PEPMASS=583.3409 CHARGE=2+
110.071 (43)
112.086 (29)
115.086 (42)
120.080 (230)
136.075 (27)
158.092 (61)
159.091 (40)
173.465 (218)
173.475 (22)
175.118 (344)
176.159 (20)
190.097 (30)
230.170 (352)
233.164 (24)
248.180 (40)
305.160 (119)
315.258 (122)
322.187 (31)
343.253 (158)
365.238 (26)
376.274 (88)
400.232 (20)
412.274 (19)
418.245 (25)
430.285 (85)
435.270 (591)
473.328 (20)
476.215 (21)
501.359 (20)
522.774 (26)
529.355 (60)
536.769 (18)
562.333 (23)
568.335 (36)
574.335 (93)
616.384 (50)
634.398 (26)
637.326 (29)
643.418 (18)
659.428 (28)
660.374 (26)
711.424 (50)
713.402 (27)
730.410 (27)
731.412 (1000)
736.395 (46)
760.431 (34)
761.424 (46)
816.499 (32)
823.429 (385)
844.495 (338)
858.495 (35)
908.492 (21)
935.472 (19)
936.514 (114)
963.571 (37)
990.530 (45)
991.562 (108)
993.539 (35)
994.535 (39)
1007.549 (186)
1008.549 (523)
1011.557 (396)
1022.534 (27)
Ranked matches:
- [TMT6plex]-ISVSDLFR (99%)
Molecular formula: C50[13C]4H89N12[15N]O15
Calculated monoisotopic mass: 1164.6706 Da
Precursor mass error: -2.8 ppm
Matched intensity: 64%
Cleavages seen: 7 of 7
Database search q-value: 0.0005
Protein: M7G(5')pppn diphosphatase-like protein (CTHT_0068900, G0SH67)
Protein positions: 203-210
Protein's organism: Chaetomium thermophilum
Measured neutral mass: 1164.667 Da
Residues whose order the peaks leave open: none
Fragment annotation: 731.412: b5, 435.270: y3, 823.429: y7, 230.170: intact tag, 175.118: y1, 844.495: b6, 120.080: immonium F, 343.253: b1, 315.258: a1, 305.160: y2-NH3, 991.562: b7, 574.335: prec-H2O++, 430.285: b2, 158.092: y1-NH3, 529.355: b3, 616.384: b4, 736.395: y6, 963.571: a7, 816.499: a6, 322.187: y2, 637.326: y5, 112.086: immonium R-NH3, 713.402: b5-H2O, 418.245: y3-NH3, 501.359: a3, 412.274: b2-H2O

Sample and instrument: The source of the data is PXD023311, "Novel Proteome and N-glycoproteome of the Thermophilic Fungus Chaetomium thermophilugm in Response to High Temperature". Source species: Thermochaetoides thermophila. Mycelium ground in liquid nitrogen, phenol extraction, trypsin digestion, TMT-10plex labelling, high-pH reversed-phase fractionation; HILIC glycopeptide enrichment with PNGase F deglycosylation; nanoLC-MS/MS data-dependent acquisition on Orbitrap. The digest was prepared with trypsin. Fragmentation: HCD; instrument: Q Exactive Plus.